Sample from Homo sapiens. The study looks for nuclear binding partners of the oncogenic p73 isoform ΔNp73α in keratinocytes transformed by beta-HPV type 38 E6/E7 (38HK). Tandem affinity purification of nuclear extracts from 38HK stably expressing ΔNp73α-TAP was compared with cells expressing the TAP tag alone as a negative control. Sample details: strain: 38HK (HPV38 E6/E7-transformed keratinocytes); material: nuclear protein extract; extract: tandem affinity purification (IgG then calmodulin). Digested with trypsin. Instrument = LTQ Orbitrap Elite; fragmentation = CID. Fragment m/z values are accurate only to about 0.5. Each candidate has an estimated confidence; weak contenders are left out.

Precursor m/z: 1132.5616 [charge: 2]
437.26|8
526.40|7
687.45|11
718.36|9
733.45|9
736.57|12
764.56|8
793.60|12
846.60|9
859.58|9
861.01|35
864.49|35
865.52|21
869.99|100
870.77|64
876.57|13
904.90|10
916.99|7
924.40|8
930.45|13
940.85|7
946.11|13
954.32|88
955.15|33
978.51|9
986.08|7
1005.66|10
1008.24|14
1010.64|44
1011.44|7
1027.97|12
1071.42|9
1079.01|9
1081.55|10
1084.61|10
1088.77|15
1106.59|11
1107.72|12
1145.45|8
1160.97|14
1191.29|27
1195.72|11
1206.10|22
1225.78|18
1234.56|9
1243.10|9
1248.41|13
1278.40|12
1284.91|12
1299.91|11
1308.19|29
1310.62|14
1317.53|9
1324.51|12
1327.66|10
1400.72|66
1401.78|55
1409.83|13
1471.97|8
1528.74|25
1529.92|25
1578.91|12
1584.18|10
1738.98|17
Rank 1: EDLPAPLGAPNTGTAGDAEQALR 90%
Modified residues: none | Formula: C95H154N28O36 | Calculated mass: 2263.1081 Da | Backbone bonds with an ion: 8 of 22 | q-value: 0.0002 | Species: Homo sapiens | Residues the ladder does not order: E1-D2, P4-A5, P6-L7, G8-A9, P10-T14, G16-D17, A18-R23
Explained peaks:
y6	687.45
y8	859.58
y9	930.45
y14	1400.72
y16	1528.74
y18	1738.98
y18++	869.99
y20++	954.32
y21++	1010.64
b5	526.40
b9	864.49
y18-H2O++	861.01
b4-H2O	437.26
b7-H2O	718.36
b9-H2O	846.60
b7 or y15++	736.57
b9 iso1	865.52
y14 iso1	1401.78
y16 iso1	1529.92